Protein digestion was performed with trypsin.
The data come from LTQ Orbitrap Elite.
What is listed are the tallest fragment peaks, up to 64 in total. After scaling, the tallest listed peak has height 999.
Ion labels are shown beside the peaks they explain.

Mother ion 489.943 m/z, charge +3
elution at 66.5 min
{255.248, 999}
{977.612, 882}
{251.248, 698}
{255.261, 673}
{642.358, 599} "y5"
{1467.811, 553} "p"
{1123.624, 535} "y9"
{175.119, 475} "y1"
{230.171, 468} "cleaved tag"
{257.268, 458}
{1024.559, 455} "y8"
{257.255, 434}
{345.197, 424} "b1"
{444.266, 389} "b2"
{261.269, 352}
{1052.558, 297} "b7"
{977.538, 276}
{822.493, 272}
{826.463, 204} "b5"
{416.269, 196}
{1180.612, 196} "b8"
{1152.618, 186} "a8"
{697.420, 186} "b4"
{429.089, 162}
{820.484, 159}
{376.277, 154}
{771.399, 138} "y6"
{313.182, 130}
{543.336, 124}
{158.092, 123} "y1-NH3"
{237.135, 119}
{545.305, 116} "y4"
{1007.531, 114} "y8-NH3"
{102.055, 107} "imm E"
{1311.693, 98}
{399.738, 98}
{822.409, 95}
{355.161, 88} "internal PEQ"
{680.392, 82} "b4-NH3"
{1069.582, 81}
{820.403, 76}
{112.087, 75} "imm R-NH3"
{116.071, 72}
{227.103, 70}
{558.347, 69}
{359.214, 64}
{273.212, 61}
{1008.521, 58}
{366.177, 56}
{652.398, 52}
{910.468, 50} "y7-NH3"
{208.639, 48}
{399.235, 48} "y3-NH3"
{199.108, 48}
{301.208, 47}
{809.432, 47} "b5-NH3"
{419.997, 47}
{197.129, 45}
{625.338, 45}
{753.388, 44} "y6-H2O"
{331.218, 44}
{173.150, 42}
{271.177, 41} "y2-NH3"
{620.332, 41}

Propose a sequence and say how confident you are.
- [+229.1629]-DVPREPEQLR | firm, 99%

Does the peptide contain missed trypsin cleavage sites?
Yes, 1; the enzyme did not cut after R4.

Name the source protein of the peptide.
Heterogeneous nuclear ribonucleoprotein A1a (A0A3Q2CX48), residues 4 to 13.

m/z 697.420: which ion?
m/z 697.420 represents b4, namely the first 4 residues (DVPR), charge 1+.

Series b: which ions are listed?
b1, b2, b4, b5, b7 and b8.